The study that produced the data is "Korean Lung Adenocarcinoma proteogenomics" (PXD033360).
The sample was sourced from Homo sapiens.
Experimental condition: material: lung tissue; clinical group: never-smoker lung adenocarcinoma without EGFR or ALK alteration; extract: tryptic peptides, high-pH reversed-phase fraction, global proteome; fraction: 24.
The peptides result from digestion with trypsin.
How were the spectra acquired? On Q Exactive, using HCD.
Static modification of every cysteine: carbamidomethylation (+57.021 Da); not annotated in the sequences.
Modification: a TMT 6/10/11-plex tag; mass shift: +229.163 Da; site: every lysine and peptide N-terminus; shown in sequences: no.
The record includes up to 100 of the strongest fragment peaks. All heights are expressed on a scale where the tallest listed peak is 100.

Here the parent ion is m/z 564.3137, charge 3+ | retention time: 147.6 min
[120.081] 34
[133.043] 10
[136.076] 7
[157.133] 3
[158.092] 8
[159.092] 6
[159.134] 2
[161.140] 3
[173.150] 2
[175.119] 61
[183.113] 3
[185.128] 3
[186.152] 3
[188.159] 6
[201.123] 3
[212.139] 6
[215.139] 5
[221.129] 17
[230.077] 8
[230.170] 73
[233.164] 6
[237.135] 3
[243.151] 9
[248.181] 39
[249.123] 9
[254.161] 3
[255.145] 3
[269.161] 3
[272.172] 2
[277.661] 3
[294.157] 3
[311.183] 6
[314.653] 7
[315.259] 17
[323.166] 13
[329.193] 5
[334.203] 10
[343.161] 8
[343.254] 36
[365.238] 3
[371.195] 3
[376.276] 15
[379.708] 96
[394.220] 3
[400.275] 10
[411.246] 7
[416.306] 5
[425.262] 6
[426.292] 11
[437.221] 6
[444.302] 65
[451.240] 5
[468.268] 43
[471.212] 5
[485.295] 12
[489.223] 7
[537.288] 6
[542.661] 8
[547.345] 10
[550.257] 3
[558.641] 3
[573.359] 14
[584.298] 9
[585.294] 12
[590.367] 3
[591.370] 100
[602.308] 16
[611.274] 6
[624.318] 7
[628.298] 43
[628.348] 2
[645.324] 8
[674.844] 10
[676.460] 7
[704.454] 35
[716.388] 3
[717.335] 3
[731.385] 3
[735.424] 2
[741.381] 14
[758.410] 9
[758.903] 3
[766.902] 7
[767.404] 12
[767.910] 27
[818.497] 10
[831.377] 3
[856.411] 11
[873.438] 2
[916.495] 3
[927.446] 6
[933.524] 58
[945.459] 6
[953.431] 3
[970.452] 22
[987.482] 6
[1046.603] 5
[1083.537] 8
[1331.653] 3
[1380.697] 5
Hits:
1. LTFINDLCGPRR - 0.99
Elemental formula: C71[13C]4H124N21[15N]O20S | Calculated monoisotopic mass: 1689.9187 Da | Error: +0.3 ppm | Intensity explained: 74% | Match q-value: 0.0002 | Precursor neutral mass: 1689.919 Da | Residues whose order the peaks leave open: G9-R11
Assignments: imm(F) at 120.081 | imm(C(cam)) at 133.043 | y1-NH3 at 158.092 | y1 at 175.119 | internal TF-CO at 221.129 | internal ND at 230.077 | cleaved tag at 230.170 | y4(2+) at 243.151 | internal TF at 249.123 | internal PR at 254.161 | internal GPR at 311.183 | y5-NH3(2+) at 314.653 | a1 at 315.259 | y5(2+) at 323.166 | internal IND at 343.161 | b1 at 343.254 | y6-NH3(2+) at 371.195 | y6(2+) at 379.708 | y3-NH3 at 411.246 | a2 at 416.306 | b2-H2O at 426.292 | y7(2+) at 437.221 | b2 at 444.302 | y4-NH3 at 468.268 | internal CGPR at 471.212 | y4 at 485.295 | parent-NH3(3+) at 558.641 | b3-H2O at 573.359 | b3 at 591.370 | y10(2+) at 624.318 | y5-NH3 at 628.298 | y5 at 645.324 | y11(2+) at 674.844 | a4 at 676.460 | b4 at 704.454 | y6-NH3 at 741.381 | y6 at 758.410 | b5 at 818.497 | y7-NH3 at 856.411 | y7 at 873.438 | b6-NH3 at 916.495 | b6 at 933.524 | y8-NH3 at 970.452 | y8 at 987.482 | b7 at 1046.603 | y9-NH3 at 1083.537 | y11-NH3 at 1331.653